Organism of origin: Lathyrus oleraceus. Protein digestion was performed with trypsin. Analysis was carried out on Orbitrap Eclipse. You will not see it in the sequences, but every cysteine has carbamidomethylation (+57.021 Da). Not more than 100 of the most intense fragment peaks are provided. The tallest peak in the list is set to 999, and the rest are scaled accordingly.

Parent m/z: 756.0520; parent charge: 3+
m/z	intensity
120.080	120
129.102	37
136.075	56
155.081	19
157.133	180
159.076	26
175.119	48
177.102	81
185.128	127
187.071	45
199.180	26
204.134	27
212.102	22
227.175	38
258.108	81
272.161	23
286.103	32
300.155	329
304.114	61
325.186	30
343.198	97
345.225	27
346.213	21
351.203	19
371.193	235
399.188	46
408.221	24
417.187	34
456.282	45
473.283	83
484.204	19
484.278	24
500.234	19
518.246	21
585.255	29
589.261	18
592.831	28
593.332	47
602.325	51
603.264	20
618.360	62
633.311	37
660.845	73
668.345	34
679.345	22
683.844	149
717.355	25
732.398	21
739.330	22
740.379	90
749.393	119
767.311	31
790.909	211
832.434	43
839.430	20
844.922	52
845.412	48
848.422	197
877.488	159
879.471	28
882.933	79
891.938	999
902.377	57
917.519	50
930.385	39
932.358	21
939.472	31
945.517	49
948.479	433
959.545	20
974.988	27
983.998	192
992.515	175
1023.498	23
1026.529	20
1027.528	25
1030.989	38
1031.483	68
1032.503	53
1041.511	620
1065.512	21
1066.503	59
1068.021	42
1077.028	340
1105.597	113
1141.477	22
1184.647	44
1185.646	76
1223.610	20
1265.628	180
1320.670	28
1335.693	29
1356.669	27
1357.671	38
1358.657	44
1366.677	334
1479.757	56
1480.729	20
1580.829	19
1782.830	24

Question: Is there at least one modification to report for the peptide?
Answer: Negative.

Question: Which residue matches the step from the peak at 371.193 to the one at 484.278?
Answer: The gap comes to 113.085. The residue that fits is leucine or isoleucine (L/I), residue mass 113.084.

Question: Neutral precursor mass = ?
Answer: Neutral mass: 2265.134 Da; formula: (m/z − 1.00728) × 3.

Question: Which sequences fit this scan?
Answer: IADAISDTITCLDKFEQGIR
ID confidence: very high, 99%

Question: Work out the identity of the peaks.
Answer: 120.080 -> immonium F, 157.133 -> a2, 159.076 -> int AD-CO, 175.119 -> y1, 185.128 -> b2, 187.071 -> int AD, 258.108 -> int EQ, 272.161 -> a3, 286.103 -> int SDT-H2O, 300.155 -> b3, 304.114 -> int SDT, 343.198 -> a4, 345.225 -> y3, 371.193 -> b4, 456.282 -> a5, 473.283 -> y4, 484.278 -> b5, 602.325 -> y5, 683.844 -> y11 2+, 740.379 -> y12 2+, 749.393 -> y6, 790.909 -> y13 2+, 848.422 -> y14 2+, 877.488 -> y7, 882.933 -> y15-H2O 2+, 891.938 -> y15 2+, 939.472 -> y16-H2O 2+, 948.479 -> y16 2+, 974.988 -> y17-H2O 2+, 983.998 -> y17 2+, 992.515 -> y8, 1032.503 -> y18-H2O 2+, 1041.511 -> y18 2+, 1068.021 -> y19-H2O 2+, 1077.028 -> y19 2+, 1105.597 -> y9, 1265.628 -> y10, 1366.677 -> y11, 1479.757 -> y12

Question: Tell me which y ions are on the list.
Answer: y1, y3, y4, y5, y6, y7, y8, y9, y10, y11, y12, y13, y14, y15, y16, y17, y18 and y19.

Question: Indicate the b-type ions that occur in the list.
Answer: b2, b3, b4 and b5.

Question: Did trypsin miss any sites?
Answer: After K14; 1 in total.